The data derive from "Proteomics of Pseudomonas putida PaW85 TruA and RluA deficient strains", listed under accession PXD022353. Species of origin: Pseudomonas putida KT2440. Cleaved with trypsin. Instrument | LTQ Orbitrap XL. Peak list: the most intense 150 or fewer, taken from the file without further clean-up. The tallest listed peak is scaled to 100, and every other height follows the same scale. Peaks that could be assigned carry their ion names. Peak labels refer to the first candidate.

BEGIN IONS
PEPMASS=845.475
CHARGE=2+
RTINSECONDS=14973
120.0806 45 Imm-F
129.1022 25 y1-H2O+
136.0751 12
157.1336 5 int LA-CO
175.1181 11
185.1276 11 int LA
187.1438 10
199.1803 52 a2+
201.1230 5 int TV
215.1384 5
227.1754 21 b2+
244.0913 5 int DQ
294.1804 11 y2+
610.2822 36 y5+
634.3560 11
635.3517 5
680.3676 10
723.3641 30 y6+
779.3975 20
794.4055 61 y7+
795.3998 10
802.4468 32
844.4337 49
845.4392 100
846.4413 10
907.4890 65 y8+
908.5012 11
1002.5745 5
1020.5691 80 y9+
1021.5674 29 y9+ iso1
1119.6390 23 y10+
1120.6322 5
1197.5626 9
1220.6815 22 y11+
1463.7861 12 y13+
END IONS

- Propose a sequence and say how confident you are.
  LLDQTVLLALSNDFK
Est. probability: 99%

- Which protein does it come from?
  Sporulation domain-containing protein (PP_0439, Q88QP9), residues 124 to 138.